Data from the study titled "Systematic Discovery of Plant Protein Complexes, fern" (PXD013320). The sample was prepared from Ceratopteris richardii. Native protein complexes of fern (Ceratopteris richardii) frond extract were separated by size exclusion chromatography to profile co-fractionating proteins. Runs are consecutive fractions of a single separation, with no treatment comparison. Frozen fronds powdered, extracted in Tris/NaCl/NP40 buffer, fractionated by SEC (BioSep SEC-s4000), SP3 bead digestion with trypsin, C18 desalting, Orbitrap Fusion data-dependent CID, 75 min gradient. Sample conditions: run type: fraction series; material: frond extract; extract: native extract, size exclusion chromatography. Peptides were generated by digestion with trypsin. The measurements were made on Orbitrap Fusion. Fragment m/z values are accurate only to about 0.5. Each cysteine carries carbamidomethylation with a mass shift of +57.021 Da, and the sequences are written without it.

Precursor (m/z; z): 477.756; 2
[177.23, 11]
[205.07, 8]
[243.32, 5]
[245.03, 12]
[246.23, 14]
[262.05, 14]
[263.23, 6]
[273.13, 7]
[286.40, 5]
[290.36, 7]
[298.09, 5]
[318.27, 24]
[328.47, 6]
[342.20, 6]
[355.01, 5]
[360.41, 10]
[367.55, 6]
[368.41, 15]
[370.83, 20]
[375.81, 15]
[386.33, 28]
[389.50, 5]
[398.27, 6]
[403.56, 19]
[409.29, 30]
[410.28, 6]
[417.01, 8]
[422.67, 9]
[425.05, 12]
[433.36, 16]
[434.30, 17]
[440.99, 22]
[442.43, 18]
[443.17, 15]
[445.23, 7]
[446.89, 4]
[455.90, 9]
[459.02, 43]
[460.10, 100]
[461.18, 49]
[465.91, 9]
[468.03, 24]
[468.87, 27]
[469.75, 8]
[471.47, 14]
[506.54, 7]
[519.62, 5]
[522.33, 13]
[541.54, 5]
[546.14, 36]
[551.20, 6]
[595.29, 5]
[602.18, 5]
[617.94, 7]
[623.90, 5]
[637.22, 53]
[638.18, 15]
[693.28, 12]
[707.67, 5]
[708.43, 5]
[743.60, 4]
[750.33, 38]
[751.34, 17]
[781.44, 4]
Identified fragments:
262.05	y2+
409.29	y3+
522.33	y4+
637.22	y5+
750.33	y6+
375.81	y6++
205.07	b2+
318.27	b3+
546.14	b5+
693.28	b6+
245.03	y2-NH3+
468.87	precursor-H2O++
410.28	y3+ isotope
638.18	y5+ isotope
751.34	y6+ isotope
Matches:
1) GFIDIFSR	near certain
Molecular formula: C45H67N11O12; Share of listed intensity explained: 33%; Bond coverage: 5 of 7; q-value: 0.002; Organism: Ceratopteris richardii